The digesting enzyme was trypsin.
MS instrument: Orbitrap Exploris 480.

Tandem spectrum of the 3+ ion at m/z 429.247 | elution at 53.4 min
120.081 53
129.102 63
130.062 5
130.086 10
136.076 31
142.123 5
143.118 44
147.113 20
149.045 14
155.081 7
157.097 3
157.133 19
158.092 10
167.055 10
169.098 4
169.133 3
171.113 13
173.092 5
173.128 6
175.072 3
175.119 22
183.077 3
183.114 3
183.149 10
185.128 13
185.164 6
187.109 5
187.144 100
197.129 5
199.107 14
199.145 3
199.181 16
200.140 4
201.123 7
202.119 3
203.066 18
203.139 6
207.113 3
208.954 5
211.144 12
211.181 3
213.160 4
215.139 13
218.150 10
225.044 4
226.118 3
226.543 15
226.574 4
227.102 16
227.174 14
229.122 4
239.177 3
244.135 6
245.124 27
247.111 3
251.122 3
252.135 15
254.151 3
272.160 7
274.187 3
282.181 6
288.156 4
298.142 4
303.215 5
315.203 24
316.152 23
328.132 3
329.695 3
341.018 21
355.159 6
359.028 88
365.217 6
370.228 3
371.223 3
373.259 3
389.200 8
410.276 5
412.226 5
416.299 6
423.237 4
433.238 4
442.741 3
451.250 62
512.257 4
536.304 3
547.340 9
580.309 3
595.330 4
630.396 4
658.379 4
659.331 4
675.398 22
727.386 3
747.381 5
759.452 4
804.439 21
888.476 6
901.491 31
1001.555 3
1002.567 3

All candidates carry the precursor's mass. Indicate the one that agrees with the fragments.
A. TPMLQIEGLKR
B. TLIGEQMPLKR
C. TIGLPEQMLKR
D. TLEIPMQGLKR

C, sequence TIGLPEQMLKR. Counting the matched b and y ions gives 4 for A, 7 for B, 11 for C and 5 for D.

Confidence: firm
Ion assignments: 187.144 = a2; 451.250 = y7^2+; 901.491 = y7; 175.119 = y1; 675.398 = y5; 804.439 = y6; 215.139 = b2; 158.092 = y1-NH3; 547.340 = y4; 272.160 = b3; 416.299 = y3; 355.159 = internal PEQ; 197.129 = b2-H2O; 303.215 = y2; 200.140 = y3-NH3^2+; 442.741 = y7-NH3^2+; 254.151 = b3-H2O; 536.304 = y9^2+